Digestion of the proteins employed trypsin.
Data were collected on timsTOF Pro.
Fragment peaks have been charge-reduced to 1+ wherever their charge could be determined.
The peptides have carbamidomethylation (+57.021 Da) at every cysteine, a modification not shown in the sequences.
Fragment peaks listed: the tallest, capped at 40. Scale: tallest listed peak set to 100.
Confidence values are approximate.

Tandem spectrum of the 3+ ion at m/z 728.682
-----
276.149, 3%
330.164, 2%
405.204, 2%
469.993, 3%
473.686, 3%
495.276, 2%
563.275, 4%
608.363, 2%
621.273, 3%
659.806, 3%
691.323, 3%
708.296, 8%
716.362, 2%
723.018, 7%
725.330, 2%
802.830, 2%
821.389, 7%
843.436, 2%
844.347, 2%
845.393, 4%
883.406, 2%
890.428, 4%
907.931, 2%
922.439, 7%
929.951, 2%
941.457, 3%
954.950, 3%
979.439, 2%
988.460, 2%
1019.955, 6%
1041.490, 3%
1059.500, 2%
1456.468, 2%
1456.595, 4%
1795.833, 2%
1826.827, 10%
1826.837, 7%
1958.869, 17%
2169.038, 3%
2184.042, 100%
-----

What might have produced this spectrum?
LLMHLEEMQHTISTDEEK
Probability: 99%
Alternative assignments: none close

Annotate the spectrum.
y3: 405.204
b4: 495.276
b9 2+: 563.275
b5: 608.363
y5: 621.273
y11 2+: 659.806
y6: 708.296
prec-NH3 3+: 723.018
y7: 821.389
y14 2+: 845.393
b15 2+: 890.428
y8: 922.439
b16 2+: 954.950
y16 2+: 979.439
y9-H2O: 1041.490
y9: 1059.500
y15: 1826.827
prec: 2184.042

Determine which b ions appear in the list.
b4, b5, b9, b15 and b16.